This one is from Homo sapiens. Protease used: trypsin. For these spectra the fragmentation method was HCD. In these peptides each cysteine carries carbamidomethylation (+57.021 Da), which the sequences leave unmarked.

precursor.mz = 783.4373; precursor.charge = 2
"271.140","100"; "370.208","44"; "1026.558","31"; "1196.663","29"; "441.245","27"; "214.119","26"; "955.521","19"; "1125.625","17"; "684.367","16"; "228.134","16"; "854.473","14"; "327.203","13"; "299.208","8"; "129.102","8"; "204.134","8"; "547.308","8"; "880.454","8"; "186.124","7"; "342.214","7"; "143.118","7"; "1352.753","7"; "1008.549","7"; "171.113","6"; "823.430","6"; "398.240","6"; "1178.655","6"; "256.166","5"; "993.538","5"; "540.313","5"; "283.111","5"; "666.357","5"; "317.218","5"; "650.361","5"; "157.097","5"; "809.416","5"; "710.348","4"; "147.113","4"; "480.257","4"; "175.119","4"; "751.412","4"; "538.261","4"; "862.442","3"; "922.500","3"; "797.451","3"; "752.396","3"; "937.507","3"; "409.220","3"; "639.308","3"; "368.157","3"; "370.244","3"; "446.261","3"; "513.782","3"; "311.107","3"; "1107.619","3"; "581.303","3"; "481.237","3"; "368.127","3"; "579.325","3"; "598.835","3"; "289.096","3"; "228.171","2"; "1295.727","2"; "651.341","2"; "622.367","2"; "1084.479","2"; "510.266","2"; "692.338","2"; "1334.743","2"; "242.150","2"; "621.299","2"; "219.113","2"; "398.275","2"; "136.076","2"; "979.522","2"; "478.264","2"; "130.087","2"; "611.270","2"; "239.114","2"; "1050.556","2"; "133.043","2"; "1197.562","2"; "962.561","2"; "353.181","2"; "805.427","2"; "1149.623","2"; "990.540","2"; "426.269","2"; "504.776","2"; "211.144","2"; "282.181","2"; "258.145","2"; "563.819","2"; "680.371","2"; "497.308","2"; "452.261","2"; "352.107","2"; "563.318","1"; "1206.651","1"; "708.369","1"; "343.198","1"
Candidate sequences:
1) (+43.01)-AVGVAVATGLHTELGK: 99%
Modified residues: carbamylation on the N-terminus
Mass error: +1.7 ppm
Matched intensity: 78%
Backbone bonds with an ion: 14 of 15
Organism: Homo sapiens
Assigned peaks: 129.102 is y1-H2O; 130.087 is y1-NH3; 143.118 is int(VA-CO); 147.113 is y1; 157.097 is int(VG); 171.113 is int(VA); 186.124 is a2; 204.134 is y2; 214.119 is b2; 228.134 is int(GVA); 239.114 is int(HT); 242.150 is int(AVA); 256.166 is int(VGV); 271.140 is b3; 299.208 is y3-H2O; 317.218 is y3; 327.203 is int(VGVA); 342.214 is a4; 343.198 is int(AVAT); 368.157 is int(HTE); 370.208 is b4; 409.220 is int(TGLH); 441.245 is b5; 446.261 is y4; 478.264 is y9²⁺; 481.237 is int(LHTE); 504.776 is y10-H2O²⁺; 513.782 is y10²⁺; 540.313 is b6; 547.308 is y5; 563.318 is y11²⁺; 563.819 is y11²⁺ 13C; 598.835 is y12²⁺; 666.357 is y6-H2O; 684.367 is y6; 751.412 is b9-H2O; 797.451 is y7; 854.473 is y8; 937.507 is y9-H2O; 955.521 is y9; 1008.549 is y10-H2O; 1026.558 is y10; 1107.619 is y11-H2O; 1125.625 is y11; 1178.655 is y12-H2O; 1196.663 is y12; 1295.727 is y13; 1334.743 is y14-H2O; 1352.753 is y14